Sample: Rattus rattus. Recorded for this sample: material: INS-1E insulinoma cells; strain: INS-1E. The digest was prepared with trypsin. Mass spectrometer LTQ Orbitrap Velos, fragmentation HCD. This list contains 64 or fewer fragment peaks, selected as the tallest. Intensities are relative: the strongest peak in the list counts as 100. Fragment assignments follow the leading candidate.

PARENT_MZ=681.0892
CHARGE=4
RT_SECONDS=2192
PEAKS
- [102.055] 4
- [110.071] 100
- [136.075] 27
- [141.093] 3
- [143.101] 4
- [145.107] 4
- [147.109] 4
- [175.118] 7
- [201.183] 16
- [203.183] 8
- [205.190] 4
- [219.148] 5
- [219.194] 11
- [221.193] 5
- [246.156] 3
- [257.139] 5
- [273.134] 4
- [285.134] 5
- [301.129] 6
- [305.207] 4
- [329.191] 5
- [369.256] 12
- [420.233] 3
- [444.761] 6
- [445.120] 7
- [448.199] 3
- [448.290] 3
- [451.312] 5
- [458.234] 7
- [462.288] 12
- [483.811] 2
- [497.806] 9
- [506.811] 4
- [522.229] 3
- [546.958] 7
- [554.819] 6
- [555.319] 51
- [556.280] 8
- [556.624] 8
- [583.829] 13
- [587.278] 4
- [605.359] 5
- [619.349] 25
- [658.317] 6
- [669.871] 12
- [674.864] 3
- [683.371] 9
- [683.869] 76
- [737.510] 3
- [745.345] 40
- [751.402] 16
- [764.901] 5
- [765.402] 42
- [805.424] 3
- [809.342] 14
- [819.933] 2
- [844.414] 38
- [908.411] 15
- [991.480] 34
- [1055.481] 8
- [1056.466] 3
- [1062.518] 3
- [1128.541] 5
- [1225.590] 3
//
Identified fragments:
175.118: y1
246.156: y2
522.229: y4
809.342: y7
908.411: y8
1055.481: y9
737.510: b1
369.256: b1++
462.288: b3++
497.806: b4++
555.319: b5++
583.829: b6++
619.349: b7++
683.869: b8++
765.402: b9++
556.280: b10+++
329.191: y3-CH4SO
458.234: y4-CH4SO
587.278: y5-CH4SO
658.317: y6-CH4SO
745.345: y7-CH4SO
844.414: y8-CH4SO
991.480: y9-CH4SO
1128.541: y10-CH4SO
674.864: b8-H2O++
257.139: int HF-CO
273.134: int YH-CO
285.134: int HF
301.129: int YH
448.199: int YHF
102.055: immonium E
110.071: immonium H
136.075: immonium Y
305.207: tag ion
556.624: b10+++ 13C
Top candidate: (+304.21)-K(+304.21)GEADGAEYHFVSAEEM(+15.99)AR (0.99)
Molecular formula: C103[13C]14H181N31[15N]2O39S
Calculated monoisotopic mass: 2720.3326 Da
Mass error: -1.8 ppm
Explained intensity: 78%
Cleavages seen: 14 of 18
Precursor neutral mass: 2720.328 Da